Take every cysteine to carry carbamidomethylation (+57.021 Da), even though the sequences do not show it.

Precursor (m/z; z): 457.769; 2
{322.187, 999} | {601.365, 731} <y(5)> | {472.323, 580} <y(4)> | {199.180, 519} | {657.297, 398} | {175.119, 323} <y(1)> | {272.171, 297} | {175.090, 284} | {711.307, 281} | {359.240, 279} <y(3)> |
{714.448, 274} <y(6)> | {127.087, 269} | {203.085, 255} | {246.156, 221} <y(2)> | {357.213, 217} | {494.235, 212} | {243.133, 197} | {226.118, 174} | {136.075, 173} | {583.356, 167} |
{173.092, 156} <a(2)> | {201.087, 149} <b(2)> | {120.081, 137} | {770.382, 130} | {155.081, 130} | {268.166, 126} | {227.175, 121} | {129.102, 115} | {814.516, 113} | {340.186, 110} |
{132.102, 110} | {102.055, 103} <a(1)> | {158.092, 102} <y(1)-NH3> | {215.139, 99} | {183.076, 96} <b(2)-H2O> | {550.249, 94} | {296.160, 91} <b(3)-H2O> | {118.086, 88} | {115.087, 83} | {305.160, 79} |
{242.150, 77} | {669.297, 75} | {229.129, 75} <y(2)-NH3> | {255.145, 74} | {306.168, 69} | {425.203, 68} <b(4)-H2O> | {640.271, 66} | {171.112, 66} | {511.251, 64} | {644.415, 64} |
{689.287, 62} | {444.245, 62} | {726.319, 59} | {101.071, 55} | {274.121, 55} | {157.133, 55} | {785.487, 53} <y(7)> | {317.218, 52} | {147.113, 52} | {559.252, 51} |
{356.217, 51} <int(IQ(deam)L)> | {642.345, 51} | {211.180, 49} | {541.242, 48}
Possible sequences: {"EAIQ(deam)LIAR": "99%"}
PTMs: deamidation on Q4; Chemical formula: C40H71N11O13; Monoisotopic mass: 913.5233 Da; Explained intensity: 32%; Bond coverage: 7 of 7; Protein: Phosphoglucomutase-1 (PGM1, P36871); Order not shown by the fragments: none

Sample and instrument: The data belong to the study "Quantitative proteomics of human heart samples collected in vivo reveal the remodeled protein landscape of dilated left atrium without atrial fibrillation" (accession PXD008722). Material from Homo sapiens was analysed. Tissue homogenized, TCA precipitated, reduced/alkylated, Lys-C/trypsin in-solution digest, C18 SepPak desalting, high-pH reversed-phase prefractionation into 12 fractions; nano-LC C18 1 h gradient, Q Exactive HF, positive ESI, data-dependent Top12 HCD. Sample details: material: right atrium biopsy; clinical group: mitral valve regurgitation; fraction: 11. The proteins underwent trypsin digestion. Fragmented by HCD.